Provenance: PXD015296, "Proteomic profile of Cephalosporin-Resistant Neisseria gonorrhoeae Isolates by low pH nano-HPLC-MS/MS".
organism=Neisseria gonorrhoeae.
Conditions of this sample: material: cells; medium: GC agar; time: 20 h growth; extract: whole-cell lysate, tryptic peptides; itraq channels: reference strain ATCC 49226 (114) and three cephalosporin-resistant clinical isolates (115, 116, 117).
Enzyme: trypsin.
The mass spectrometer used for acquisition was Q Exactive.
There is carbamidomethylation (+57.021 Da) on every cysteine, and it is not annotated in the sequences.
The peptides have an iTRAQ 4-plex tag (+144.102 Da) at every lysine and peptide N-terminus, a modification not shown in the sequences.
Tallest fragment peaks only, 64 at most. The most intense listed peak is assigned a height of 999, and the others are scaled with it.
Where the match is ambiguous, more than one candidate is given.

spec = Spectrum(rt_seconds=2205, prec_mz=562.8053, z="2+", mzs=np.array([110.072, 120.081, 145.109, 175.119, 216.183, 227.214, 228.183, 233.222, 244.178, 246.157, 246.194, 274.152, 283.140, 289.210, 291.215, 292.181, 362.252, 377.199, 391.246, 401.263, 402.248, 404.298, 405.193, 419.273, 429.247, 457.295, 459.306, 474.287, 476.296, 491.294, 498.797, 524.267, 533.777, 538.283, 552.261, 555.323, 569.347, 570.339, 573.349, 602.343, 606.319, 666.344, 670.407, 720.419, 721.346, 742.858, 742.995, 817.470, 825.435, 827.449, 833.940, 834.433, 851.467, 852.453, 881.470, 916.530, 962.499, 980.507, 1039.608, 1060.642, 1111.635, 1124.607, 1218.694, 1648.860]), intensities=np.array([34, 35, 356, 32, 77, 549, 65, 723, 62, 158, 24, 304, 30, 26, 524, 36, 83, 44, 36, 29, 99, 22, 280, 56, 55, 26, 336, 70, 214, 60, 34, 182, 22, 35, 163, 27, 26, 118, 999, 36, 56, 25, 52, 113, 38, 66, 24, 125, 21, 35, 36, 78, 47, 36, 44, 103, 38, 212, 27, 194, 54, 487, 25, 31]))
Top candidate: EMFPGQK
Assignment confidence: 99%
Other possibilities: none
Precursor mass error: +1.9 ppm
Intensity explained: 52%
Bonds covered: 6 of 6
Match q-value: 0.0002
Observed mass: 1123.596 Da
Order not fixed by the main ion series: none
Fragment annotation: 120.081 imm F, 145.109 tag ion, 246.157 a1+, 274.152 b1+, 283.140 internal PGQ, 291.215 y1+, 377.199 a2+, 401.263 y2-H2O+, 402.248 y2-NH3+, 405.193 b2+, 419.273 y2+, 476.296 y3+, 524.267 a3+, 552.261 b3+, 573.349 y4+, 720.419 y5+, 834.433 y6-NH3+, 1124.607 prec+